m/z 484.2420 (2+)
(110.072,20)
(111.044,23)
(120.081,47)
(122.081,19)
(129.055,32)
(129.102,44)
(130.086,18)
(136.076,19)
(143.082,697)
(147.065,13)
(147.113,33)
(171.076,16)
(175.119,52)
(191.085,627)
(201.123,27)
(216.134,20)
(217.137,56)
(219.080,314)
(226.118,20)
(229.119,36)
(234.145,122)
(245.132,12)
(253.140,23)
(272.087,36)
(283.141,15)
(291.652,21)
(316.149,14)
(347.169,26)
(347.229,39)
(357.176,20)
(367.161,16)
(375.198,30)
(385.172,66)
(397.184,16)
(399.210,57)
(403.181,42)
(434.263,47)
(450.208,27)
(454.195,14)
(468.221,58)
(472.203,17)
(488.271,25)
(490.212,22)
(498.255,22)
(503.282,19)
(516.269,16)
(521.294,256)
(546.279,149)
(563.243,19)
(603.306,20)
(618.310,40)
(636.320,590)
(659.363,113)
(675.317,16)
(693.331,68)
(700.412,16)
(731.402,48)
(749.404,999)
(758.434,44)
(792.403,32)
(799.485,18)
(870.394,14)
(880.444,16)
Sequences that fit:
#1 SMIDSSLSK (confidence 99%)
Formula: C39H70N10O16S; Monoisotopic mass: 966.4692 Da; Precursor mass error: +0.3 ppm; Bonds covered: 8 of 8; Measured neutral mass: 966.469 Da; Stretches of unproven order: none
Peak identities: 147.113 y1; 234.145 y2; 347.229 y3; 434.263 y4; 521.294 y5; 636.320 y6; 749.404 y7; 880.444 y8; 219.080 b2; 129.102 y1-18; 130.086 y1-17; 216.134 y2-18; 503.282 y5-18; 618.310 y6-18; 191.085 a2; 201.123 SL internal; 217.137 MI-28 internal; 229.119 ID internal; 245.132 MI internal; 316.149 IDS internal; 403.181 IDSS internal

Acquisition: Sampled organism(s): Homo sapiens. Fragment ions were generated by HCD.